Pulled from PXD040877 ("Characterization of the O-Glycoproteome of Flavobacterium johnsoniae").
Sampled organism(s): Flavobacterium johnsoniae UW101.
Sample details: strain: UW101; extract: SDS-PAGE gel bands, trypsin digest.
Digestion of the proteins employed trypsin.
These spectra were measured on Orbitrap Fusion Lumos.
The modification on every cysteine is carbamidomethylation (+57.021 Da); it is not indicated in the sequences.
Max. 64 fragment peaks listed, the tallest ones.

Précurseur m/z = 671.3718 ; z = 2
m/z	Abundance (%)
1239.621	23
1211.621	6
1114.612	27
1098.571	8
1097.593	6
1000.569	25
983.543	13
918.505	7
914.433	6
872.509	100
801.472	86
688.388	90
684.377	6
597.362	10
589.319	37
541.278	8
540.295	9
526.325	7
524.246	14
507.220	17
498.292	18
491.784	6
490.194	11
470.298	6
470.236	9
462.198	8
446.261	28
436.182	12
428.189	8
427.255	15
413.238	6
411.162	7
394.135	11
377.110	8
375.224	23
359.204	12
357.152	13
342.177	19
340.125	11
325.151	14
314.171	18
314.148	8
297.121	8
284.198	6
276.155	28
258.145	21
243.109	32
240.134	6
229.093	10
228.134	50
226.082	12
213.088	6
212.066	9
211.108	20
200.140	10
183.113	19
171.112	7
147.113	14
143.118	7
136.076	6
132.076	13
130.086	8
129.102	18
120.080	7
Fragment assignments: 872.51 [y8], 688.39 [y6], 801.47 [y7], 228.13 [b2], 589.32 [y5], 243.11 [internal-NQ], 446.26 [y4], 276.16 [y2], 1114.61 [y10], 1000.57 [y9], 375.22 [y3], 258.15 [y2-18], 211.11 [b2-17], 342.18 [b3], 314.17 [internal-VE[+14.0157]A], 129.10 [y1-18], 427.26 [internal-AIVE[+14.0157]], 524.25 [b5-17], 325.15 [b3-17], 147.11 [y1], 983.54 [y9-17], 357.15 [internal-NNQ], 229.09 [internal-NN], 200.14 [a2], 470.24 [b4], 428.19 [internal-NNQA], 314.15 [internal-NQA], 541.28 [b5], 130.09 [y1-17], 171.11 [internal-AV], 143.12 [internal-AV-28], 491.78 [y9-18^2+], 413.24 [internal-VE[+14.0157]AV], 1211.62 [y11-17], 284.20 [internal-AIV], 1097.59 [y10-17]
Potential peptides:
1. LNNQAIVE[+14.0157]AVEK (90%)
Modifications: methylation on E8
Theoretical neutral mass: 1340.7300 Da
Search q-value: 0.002
Measured neutral mass: 1340.729 Da
Stretches of unproven order: L1-N2